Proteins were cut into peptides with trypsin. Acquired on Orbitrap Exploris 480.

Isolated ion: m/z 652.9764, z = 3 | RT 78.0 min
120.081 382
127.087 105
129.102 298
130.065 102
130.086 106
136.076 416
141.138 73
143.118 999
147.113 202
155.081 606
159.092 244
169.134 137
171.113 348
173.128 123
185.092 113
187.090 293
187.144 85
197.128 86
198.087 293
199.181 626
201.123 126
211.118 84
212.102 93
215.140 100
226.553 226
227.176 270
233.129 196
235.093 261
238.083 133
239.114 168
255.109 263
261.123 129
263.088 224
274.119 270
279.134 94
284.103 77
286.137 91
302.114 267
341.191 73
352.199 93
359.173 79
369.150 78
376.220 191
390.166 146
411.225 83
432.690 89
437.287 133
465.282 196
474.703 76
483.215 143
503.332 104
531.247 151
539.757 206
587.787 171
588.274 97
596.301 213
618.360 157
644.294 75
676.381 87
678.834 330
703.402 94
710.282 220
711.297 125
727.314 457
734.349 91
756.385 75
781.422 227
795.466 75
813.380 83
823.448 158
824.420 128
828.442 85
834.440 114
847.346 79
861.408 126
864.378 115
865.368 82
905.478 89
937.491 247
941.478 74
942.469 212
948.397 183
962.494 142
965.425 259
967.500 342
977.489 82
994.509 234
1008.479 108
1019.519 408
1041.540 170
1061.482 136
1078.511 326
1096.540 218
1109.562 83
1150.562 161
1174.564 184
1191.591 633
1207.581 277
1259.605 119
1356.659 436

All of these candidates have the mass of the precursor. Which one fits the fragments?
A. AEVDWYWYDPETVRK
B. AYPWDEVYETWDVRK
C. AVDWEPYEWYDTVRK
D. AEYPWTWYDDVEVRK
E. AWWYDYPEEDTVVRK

C, sequence AVDWEPYEWYDTVRK. The counts of b and y ions that match are 4 for A, 5 for B, 11 for C, 1 for D and 1 for E.

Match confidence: secure
What each peak is:
| m/z | ion |
|---|---|
| 147.113 | y1 |
| 503.332 | y4 |
| 618.360 | y5 |
| 781.422 | y6 |
| 967.500 | y7 |
| 1096.540 | y8 |
| 1259.605 | y9 |
| 1356.659 | y10 |
| 678.834 | y10^2 |
| 171.113 | b2 |
| 286.137 | b3 |
| 129.102 | y1-18 |
| 130.086 | y1-17 |
| 734.349 | y11-18^2 |
| 143.118 | a2 |
| 390.166 | EPY internal |
| 136.076 | imm Y |
| 159.092 | imm W |